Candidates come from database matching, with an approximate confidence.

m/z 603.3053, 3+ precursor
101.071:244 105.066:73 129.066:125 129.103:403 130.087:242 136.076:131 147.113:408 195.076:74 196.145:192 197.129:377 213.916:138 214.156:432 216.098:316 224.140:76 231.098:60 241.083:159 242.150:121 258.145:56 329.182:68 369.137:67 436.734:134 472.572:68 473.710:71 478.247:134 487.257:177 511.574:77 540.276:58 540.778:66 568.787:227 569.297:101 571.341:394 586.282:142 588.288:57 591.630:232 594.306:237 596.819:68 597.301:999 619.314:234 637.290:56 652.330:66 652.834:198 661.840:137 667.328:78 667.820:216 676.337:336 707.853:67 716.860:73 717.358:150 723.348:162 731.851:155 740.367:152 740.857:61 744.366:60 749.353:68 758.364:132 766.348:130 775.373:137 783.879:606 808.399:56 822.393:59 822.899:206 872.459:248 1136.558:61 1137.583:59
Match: QLSQNTYTPREAGSQK
Probability correct: 98%
Also possible: n/a
Chemical formula: C75H122N24O28; Share of listed intensity explained: 57%; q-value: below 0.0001; Residues whose order the peaks leave open: Q1-L2, N5-T6, P9-Q15
Assigned peaks: y1 (147.113), y8 (872.459), y8++ (436.734), y9++ (487.257), y10++ (568.787), y12++ (676.337), y13++ (740.367), y14++ (783.879), b2 (242.150), b3 (329.182), y1-H2O (129.103), y1-NH3 (130.087), y2-NH3 (258.145), y9-H2O++ (478.247), y12-H2O++ (667.328), y12-NH3++ (667.820), y13-NH3++ (731.851), y14-NH3++ (775.373), b2-H2O (224.140), b15-H2O++ (822.393), a1 (101.071), a2 (214.156), parent-H2O+++ (597.301), internal-AG (129.066), internal-SQ (216.098), Y immonium (136.076)

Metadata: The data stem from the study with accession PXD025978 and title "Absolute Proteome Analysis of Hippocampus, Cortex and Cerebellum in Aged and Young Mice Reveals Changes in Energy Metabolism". organism=Mus musculus. Conditions of this sample: strain: C57BL/10J; extract: SDS lysate, MED FASP LysC and trypsin digest. Proteolysis: trypsin. Acquisition: HCD on Q Exactive HF.